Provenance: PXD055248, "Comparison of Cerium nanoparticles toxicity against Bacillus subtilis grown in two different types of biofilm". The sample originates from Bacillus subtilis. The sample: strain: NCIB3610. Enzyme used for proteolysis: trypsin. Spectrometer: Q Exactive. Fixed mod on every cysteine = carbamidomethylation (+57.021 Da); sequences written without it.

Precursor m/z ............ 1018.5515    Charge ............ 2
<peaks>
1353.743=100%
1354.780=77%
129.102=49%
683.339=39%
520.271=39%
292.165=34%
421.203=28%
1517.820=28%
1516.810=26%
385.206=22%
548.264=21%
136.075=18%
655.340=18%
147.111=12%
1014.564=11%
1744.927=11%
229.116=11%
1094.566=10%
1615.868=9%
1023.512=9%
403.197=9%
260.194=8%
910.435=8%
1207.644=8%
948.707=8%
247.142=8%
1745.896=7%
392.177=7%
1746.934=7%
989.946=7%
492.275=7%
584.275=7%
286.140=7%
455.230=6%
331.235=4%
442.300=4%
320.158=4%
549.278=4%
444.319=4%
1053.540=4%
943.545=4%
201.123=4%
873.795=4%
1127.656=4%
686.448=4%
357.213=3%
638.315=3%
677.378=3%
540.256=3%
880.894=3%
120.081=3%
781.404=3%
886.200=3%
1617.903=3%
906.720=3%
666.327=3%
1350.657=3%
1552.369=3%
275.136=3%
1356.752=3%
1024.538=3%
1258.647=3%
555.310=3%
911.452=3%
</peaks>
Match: YKEVYPELAEQLELAIK
Reliability: 99%
Monoisotopic mass: 2035.0878 Da | Precursor error: +0.3 ppm | Intensity explained: 64% | Bonds covered: 12 of 16 | Taxon: Bacillus subtilis | Precursor neutral mass: 2035.088 Da | Order not fixed by the main ion series: Y1-K2, P6-E7, E10-Q11, L12-E13
Interpreted peaks:
147.11,y1
260.19,y2
331.24,y3
444.32,y4
686.45,y6
943.55,y8
1014.56,y9
1127.66,y10
1353.74,y12
677.38,y12^2+
1516.81,y13
1615.87,y14
1744.93,y15
292.17,b2
421.20,b3
520.27,b4
683.34,b5
1350.66,b11
129.10,y1-H2O
275.14,b2-NH3
403.20,b3-H2O
492.28,a4
655.34,a5
201.12,internal EV-CO
229.12,internal EV
392.18,internal EVY
136.08,immonium Y
1517.82,y13 isotope